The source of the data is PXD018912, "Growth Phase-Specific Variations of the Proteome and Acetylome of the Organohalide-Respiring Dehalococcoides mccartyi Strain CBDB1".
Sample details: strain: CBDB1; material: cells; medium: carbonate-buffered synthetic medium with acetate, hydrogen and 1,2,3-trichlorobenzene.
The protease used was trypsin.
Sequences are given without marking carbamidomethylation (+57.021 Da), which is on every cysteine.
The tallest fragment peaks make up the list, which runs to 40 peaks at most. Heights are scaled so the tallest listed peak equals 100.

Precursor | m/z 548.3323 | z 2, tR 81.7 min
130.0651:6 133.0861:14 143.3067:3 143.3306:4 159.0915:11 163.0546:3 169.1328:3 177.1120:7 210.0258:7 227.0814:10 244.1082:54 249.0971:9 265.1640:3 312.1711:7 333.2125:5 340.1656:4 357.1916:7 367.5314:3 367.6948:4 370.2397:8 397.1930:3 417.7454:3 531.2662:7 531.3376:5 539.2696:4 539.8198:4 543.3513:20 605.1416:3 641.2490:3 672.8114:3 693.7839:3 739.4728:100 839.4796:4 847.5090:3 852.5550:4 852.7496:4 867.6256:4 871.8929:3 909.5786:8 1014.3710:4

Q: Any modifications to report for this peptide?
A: No reportable modification.

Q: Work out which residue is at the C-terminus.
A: That is lysine (K).

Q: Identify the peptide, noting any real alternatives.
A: WGIPVPISVK
Reliability: 99%

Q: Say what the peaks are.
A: 159.0915: imm(W), 244.1082: b2, 333.2125: y3, 357.1916: b3, 370.2397: y7²⁺, 539.8198: precursor-NH3²⁺, 543.3513: y5, 739.4728: y7, 852.5550: y8, 909.5786: y9

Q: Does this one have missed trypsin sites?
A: Zero.

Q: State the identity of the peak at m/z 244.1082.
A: m/z 244.1082: b2, the first 2 residues (WG), charge 1+.